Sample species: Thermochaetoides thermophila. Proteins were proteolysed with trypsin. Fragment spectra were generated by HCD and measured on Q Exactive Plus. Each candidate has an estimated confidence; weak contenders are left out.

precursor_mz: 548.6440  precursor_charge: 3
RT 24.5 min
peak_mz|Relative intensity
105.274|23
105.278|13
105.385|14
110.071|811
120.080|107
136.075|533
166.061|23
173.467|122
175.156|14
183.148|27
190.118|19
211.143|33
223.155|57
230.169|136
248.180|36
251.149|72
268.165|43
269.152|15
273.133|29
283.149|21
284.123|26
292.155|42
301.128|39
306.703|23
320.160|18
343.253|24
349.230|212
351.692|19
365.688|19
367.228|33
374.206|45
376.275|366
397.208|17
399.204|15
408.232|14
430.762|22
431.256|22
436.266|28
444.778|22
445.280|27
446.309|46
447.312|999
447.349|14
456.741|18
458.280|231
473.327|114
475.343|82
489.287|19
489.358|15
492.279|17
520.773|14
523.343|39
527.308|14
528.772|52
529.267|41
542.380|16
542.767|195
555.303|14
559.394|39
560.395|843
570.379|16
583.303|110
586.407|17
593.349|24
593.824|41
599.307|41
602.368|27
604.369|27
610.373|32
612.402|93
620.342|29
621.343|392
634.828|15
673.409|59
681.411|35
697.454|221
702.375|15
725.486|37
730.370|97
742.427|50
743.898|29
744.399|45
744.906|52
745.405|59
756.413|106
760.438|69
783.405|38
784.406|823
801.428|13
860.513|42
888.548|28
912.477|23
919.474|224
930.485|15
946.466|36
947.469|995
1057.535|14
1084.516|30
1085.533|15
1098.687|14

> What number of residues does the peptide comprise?
Peptide length = 9 residues.

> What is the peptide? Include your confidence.
(+229.16)-LDYYYHLAK(+229.16)
Reliability: high
Runners-up: nothing close

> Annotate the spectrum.
ion	m/z
imm. H	110.071
imm. Y	136.075
internal HL-CO	223.155
tag ion	230.169
internal HL	251.149
internal YH-CO	273.133
internal YH	301.128
b1	343.253
y4++	349.230
y1	376.275
y5++	430.762
y2	447.312
b2	458.280
b6++	542.767
y3	560.395
a3	593.349
y7++	593.824
b7++	599.307
b3	621.343
b8++	634.828
y4	697.454
a4	756.413
b4	784.406
y5	860.513
a5	919.474
b5	947.469

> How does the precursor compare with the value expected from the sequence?
With a calculated m/z of 548.6448, the error comes to -1.4 ppm.

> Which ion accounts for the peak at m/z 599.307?
m/z 599.307 is due to b7++, that is, the first 7 residues (LDYYYHL), charge 2+.